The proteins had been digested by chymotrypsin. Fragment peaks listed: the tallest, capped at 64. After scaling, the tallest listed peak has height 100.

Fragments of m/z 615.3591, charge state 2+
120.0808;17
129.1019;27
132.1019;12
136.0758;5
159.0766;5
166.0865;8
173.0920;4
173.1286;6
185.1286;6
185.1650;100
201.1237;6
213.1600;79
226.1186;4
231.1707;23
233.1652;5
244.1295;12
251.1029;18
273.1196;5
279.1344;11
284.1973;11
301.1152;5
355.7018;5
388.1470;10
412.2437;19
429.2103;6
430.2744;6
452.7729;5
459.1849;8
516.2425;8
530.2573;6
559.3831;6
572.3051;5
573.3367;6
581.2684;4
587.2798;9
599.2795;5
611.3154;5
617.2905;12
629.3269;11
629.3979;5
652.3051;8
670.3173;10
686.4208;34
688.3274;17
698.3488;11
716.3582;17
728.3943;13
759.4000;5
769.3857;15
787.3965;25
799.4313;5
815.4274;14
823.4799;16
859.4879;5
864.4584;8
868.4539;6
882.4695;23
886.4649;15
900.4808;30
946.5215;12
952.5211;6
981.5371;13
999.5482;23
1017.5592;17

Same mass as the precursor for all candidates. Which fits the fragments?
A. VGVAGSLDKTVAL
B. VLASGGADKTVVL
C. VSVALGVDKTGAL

(B)
Compare the matched b and y ions: 1 for A, 11 for B and 1 for C.

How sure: almost certain, 99%
Peak identities:
y1 132.1019
int AS 159.0766
int TV-CO 173.1286
int LA 185.1286
a2 185.1650
int TV 201.1237
b2 213.1600
y2 231.1707
int DK 244.1295
int ASGG 273.1196
b3 284.1973
int GGAD 301.1152
y5 559.3831
b9 799.4313
y9 859.4879
b10-H2O 882.4695
b10 900.4808
y10 946.5215
b11-H2O 981.5371
b11 999.5482
y11 1017.5592